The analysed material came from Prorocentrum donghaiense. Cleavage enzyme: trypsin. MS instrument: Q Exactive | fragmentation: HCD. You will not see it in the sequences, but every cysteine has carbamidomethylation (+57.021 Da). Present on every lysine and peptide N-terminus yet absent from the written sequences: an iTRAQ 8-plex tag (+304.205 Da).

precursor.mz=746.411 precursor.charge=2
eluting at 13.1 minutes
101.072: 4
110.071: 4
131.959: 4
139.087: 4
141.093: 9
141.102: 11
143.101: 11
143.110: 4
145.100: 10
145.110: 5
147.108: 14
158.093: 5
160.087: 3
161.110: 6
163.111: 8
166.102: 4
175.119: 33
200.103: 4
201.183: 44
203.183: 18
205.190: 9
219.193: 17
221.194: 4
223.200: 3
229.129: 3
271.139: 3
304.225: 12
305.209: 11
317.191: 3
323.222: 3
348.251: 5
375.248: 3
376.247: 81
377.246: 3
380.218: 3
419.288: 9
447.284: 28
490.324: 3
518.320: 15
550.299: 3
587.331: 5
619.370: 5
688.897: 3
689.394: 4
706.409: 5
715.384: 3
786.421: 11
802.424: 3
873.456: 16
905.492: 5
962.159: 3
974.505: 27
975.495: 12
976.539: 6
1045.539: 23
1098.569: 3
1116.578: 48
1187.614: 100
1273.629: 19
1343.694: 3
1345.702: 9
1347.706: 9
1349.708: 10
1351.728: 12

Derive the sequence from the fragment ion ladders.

The precursor ion at m/z 746.411 carries charge 2+, so its neutral mass is 1490.807 Da.

Start at 19.018 (water plus a proton) and follow the y series from the C-terminus:
y1 175.119: +156.101 = R
y3 317.191: +142.072 = tentatively A + A
y ion 587.331: +270.140 = maybe N + R; order not shown
y ion 715.384: +128.053 = Q
y ion 786.421: +71.037 = A
y ion 873.456: +87.035 = S
y ion 974.505: +101.049 = T
y ion 1045.539: +71.034 = A
y ion 1116.578: +71.039 = A
Delta mass, final y ion to intact peptide (MH+): 375.24 = A with the terminal +304.21

b fragments, read from the N-terminus, starting with one proton (1.007):
b1 376.247: +375.240 = A with the terminal +304.21
b2 447.284: +71.037 = A
b3 518.320: +71.036 = A
b4 619.370: +101.050 = T
b5 706.409: +87.039 = S
b7 905.492: +199.083 = maybe A + Q; order not shown
b8 976.539: +71.047 = A

Across the two ladders, b 976.539 to the complement of y 317.191: 199.09 = maybe A + Q; order not shown

These steps get as far as AAATSAQA(199.09 Da)(142.072 Da)R, leaving the gaps open.

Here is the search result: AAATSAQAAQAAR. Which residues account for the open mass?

Gap 199.09 -> AQ (199.096)
Gap 142.072 -> AA (142.074)
The peptide's calculated mass is 1490.811 Da.

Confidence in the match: confident
Ion assignments:
imm. Q	101.072
y1-NH3	158.093
y1	175.119
internal AQ	200.103
y2-NH3	229.129
internal AQA	271.139
y3	317.191
a1	348.251
b1	376.247
a2	419.288
b2	447.284
a3	490.324
b3	518.320
y6	587.331
b4	619.370
b5	706.409
y7	715.384
y8	786.421
y9	873.456
b7	905.492
y10	974.505
b8	976.539
y11	1045.539
y12-H2O	1098.569
y12	1116.578